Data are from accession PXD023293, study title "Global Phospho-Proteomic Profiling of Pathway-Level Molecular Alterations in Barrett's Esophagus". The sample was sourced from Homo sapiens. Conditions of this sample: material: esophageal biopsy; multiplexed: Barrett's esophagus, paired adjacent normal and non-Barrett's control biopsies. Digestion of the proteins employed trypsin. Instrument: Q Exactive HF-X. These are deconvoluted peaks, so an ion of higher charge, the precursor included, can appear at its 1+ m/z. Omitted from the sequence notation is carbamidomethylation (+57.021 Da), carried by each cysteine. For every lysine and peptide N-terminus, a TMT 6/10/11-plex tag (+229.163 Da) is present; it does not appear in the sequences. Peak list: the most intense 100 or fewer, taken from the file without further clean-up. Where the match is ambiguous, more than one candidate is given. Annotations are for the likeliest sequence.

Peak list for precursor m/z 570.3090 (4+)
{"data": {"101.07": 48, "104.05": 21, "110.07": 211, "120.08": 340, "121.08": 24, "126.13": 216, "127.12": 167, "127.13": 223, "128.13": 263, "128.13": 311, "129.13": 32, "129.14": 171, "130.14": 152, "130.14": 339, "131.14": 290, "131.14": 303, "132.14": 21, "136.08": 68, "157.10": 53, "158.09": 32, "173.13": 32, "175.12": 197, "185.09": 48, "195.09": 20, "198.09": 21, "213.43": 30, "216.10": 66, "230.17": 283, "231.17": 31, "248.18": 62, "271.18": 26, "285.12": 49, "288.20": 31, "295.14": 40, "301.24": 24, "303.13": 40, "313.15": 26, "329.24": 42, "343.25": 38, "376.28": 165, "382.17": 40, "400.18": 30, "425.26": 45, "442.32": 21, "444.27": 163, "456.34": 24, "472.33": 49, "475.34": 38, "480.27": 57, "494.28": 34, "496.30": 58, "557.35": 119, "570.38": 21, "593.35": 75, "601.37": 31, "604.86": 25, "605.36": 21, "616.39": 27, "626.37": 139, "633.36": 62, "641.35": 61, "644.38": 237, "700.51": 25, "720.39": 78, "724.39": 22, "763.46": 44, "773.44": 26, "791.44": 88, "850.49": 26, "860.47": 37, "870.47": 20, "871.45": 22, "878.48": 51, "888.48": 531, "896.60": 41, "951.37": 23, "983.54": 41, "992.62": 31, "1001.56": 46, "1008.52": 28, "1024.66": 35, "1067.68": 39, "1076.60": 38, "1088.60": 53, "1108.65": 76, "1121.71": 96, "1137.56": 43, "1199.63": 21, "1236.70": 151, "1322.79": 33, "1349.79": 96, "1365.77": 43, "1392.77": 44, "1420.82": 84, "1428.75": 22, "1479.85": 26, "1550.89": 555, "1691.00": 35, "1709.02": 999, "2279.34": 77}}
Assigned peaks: 175.12: y1, 288.20: y2, 425.26: y3, 496.30: y4, 633.36: y5, 720.39: y6, 888.48: y8, 1001.56: y9, 1088.60: y10, 329.24: b1, 444.27: b2, 557.35: b3, 644.38: b4, 791.44: b5, 878.48: b6, 158.09: y1-NH3, 271.18: y2-NH3, 870.47: y8-H2O, 871.45: y8-NH3, 1199.63: y11-NH3, 626.37: b4-H2O, 773.44: b5-H2O, 860.47: b6-H2O, 301.24: a1, 616.39: a4, 763.46: a5, 850.49: a6, 285.12: int(SQS-H2O), 295.14: int(PSQ-H2O), 303.13: int(SQS), 313.15: int(PSQ), 400.18: int(SPSQ), 101.07: immonium Q, 110.07: immonium H, 120.08: immonium F, 230.17: whole tag, 126.13: tag reporter, 127.12: tag reporter, 127.13: tag reporter, 128.13: tag reporter, 128.13: tag reporter, 129.13: tag reporter, 129.14: tag reporter, 130.14: tag reporter, 130.14: tag reporter, 131.14: tag reporter, 131.14: tag reporter, 121.08: immonium F 13C, 132.14: tag reporter 13C, 231.17: whole tag 13C
Possible sequences:
#1 VDLSFSPSQSLPASHAHLR (prob. 0.99)
Mods: only the fixed ones
Elemental formula: C98[13C]4H161N28[15N]O30
Share of listed intensity explained: 60%
Bonds covered: 15 of 18
Protein's organism: Homo sapiens
Neutral mass: 2277.207 Da
Order not shown by the fragments: P7-Q9, P12-A13